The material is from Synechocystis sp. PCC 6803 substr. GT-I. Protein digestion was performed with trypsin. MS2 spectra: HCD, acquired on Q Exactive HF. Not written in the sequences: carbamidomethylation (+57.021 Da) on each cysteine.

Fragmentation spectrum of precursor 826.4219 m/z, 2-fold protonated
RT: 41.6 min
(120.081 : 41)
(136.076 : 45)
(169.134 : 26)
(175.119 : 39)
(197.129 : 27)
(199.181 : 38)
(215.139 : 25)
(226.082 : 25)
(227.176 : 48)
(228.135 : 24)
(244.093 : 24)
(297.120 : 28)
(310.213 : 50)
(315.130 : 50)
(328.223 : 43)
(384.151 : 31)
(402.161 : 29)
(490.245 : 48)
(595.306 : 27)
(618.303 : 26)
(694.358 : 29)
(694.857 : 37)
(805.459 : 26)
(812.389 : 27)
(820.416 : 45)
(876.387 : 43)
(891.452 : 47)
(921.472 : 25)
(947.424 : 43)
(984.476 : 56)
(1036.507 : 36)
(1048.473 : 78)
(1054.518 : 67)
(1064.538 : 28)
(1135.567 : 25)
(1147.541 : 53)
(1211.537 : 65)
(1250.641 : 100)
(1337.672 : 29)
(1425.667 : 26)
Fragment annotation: 175.119 [y1], 490.245 [y4], 618.303 [y5], 876.387 [y7], 947.424 [y8], 1048.473 [y9], 1211.537 [y10], 1425.667 [y12], 227.176 [b2], 328.223 [b3], 812.389 [y7-CH4SO], 984.476 [y9-CH4SO], 1147.541 [y10-CH4SO], 310.213 [b3-H2O], 199.181 [a2], 136.076 [immonium Y]
Best candidate: ILTLYTAEEQPAM[Oxidation]R, very high
Modified residues: oxidation on M13 | Formula: C72H118N18O24S | Precursor error: +0.3 ppm | Organism: Synechocystis sp. | Residues whose order the peaks leave open: P11-M13